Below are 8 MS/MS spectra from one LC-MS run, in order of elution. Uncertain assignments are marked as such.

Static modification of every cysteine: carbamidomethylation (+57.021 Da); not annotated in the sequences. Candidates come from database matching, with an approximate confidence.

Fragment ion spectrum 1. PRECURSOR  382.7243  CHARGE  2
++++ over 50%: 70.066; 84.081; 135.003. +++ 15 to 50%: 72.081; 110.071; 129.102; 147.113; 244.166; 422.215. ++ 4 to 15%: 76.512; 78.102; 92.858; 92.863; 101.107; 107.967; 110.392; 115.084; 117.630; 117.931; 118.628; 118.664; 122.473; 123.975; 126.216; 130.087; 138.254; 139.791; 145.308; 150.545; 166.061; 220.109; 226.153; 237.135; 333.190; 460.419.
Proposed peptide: VHGGAVPK
Confidence: very likely, 85%
Other contenders: something else (long shot, 15%)
Modified residues: none
Monoisotopic mass: 763.4341 Da
Residues whose order the peaks leave open: G3-A5
Peak identities: 147.113 is y1, 244.166 is y2, 333.190 is y7(2+), 237.135 is b2, 422.215 is b5, 129.102 is y1-H2O, 130.087 is y1-NH3, 70.066 is imm(P), 72.081 is imm(V), 84.081 is imm(K-NH3), 101.107 is imm(K), 110.071 is imm(H)

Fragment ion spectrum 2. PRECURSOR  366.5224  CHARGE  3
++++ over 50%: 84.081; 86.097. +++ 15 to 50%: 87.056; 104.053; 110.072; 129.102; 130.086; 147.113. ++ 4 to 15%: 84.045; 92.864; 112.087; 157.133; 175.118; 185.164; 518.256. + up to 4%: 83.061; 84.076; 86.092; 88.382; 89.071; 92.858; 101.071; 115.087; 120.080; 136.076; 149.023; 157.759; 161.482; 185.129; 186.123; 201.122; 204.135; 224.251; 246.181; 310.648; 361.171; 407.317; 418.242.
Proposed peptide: no peptide assigned

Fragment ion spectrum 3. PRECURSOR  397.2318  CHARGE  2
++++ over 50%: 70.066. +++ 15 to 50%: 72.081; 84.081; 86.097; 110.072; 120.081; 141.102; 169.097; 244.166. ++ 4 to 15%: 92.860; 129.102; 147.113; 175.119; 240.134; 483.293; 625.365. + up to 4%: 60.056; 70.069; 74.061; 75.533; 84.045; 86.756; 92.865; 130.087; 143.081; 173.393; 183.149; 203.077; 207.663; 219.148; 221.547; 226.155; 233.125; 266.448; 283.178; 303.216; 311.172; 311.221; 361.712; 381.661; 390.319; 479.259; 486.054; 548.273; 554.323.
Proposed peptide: AAPAPAAPK
Confidence: very likely, 90%
Modified residues: none
Monoisotopic mass: 792.4494 Da
Residues whose order the peaks leave open: P5-A6
Peak identities: 147.113 is y1, 244.166 is y2, 483.293 is y5, 554.323 is y6, 361.712 is y8(2+), 143.081 is b2, 240.134 is b3, 311.172 is b4, 479.259 is b6, 129.102 is y1-H2O, 130.087 is y1-NH3, 226.155 is y2-H2O, 283.178 is a4, 141.102 is internal AP-CO, 169.097 is internal AP, 70.066 is imm(P), 84.081 is imm(K-NH3)

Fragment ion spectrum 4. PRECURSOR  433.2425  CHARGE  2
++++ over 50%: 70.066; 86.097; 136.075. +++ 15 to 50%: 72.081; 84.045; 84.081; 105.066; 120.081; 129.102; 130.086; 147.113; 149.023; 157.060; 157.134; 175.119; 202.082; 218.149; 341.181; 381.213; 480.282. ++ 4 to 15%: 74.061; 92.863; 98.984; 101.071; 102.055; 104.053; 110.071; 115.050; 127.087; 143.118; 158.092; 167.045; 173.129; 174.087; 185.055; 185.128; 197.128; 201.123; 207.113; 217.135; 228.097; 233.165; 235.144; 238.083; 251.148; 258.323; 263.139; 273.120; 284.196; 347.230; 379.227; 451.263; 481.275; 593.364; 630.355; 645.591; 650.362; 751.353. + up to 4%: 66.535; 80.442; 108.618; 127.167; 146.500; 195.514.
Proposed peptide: SNAIVYAK
Confidence: very likely, 90%
Modified residues: none
Monoisotopic mass: 864.4705 Da
Residues whose order the peaks leave open: S1-N2
Peak identities: 147.113 is y1, 218.149 is y2, 381.213 is y3, 480.282 is y4, 593.364 is y5, 202.082 is b2, 273.120 is b3, 129.102 is y1-H2O, 130.086 is y1-NH3, 201.123 is y2-NH3, 185.055 is b2-NH3, 174.087 is a2, 157.134 is internal AI-CO, 185.128 is internal AI, 235.144 is internal VY-CO, 263.139 is internal VY, 284.196 is internal AIV, 72.081 is imm(V), 84.081 is imm(K-NH3), 86.097 is imm(L/I), 136.075 is imm(Y)

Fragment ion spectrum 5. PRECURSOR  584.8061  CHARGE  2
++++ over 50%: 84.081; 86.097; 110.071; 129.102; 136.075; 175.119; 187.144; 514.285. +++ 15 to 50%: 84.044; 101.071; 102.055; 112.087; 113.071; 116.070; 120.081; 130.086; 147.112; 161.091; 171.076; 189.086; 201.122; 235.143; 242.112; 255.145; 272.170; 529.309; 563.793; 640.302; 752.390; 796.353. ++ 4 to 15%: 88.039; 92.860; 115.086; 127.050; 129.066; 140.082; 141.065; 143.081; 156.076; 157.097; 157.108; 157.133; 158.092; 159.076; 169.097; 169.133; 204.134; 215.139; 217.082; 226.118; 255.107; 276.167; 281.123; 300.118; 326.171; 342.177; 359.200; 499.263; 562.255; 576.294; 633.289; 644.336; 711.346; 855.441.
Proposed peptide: no reliable match

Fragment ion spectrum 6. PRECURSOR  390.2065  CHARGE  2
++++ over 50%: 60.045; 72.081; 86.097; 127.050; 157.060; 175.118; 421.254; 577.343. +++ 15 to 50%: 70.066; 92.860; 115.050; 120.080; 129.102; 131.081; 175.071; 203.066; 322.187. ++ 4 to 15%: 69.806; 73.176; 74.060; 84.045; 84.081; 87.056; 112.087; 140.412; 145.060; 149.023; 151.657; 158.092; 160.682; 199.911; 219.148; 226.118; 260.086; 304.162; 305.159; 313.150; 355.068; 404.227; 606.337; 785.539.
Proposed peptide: SDGVVFR
Confidence: very likely, 85%
Other contenders: something else (long shot, 15%)
Modified residues: none
Monoisotopic mass: 778.3974 Da
Residues whose order the peaks leave open: S1-D2
Peak identities: 175.118 is y1, 322.187 is y2, 421.254 is y3, 577.343 is y5, 203.066 is b2, 260.086 is b3, 158.092 is y1-NH3, 305.159 is y2-NH3, 404.227 is y3-NH3, 60.045 is a1, 175.071 is a2, 72.081 is imm(V), 112.087 is imm(R-NH3), 120.080 is imm(F)

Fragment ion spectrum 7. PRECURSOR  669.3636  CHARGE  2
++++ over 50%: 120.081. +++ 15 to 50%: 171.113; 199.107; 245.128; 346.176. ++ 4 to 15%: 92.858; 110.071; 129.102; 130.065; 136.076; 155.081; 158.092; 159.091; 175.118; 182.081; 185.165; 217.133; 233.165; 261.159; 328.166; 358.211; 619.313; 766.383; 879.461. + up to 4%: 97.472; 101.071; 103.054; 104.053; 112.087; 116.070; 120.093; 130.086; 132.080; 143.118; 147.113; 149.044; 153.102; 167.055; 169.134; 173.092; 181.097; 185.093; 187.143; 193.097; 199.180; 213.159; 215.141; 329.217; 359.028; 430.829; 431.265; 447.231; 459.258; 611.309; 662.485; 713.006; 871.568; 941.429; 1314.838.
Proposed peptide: TPFIIFTASGGAR
Confidence: very likely, 90%
Modified residues: none
Monoisotopic mass: 1336.7139 Da
Residues whose order the peaks leave open: T1-P2, T7-A8, S9-A12
Peak identities: 175.118 is y1, 447.231 is y5, 619.313 is y7, 766.383 is y8, 879.461 is y9, 199.107 is b2, 346.176 is b3, 459.258 is b4, 158.092 is y1-NH3, 181.097 is b2-H2O, 328.166 is b3-H2O, 171.113 is a2, 431.265 is a4, 155.081 is internal TA-H2O, 173.092 is internal TA, 217.133 is internal PF-CO, 233.165 is internal FI-CO, 245.128 is internal PF, 261.159 is internal FI, 358.211 is internal PFI, 112.087 is imm(R-NH3), 120.081 is imm(F)

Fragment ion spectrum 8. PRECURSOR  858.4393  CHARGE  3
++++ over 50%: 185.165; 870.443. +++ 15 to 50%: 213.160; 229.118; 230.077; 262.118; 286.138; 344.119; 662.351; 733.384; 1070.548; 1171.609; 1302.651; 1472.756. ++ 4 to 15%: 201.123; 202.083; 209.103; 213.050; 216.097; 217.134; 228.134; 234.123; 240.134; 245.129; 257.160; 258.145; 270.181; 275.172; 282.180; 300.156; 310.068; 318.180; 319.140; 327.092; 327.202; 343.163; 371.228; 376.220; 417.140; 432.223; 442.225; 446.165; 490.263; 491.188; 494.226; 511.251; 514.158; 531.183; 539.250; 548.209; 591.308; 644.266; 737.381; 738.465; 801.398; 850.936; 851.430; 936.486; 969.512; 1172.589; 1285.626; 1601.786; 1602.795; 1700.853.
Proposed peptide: unassigned

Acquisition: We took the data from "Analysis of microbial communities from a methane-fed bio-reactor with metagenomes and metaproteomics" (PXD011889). Microbial communities from a methane-fed bioreactor using selenate as the electron acceptor were studied to link community members to methane oxidation and selenate reduction. Metagenomes from biological replicates served as the protein database for metaproteomic detection of expressed proteins. Urea lysis with sonication, reduction/alkylation, two-step trypsin digestion, high-pH reverse-phase fractionation pooled into four fractions; nanoLC (EASY-nLC 1000) C18 gradient, NSI, Q Exactive Plus data-dependent MS/MS (top 20). Conditions of this sample: organism: bioreactor microbial community (Methylocystis, Pseudoxanthomonas, Meiothermus); treatment: methane with selenate as electron acceptor. Peptides were produced with trypsin as the protease. Tandem mass spectra were obtained on Q Exactive Plus by means of HCD fragmentation.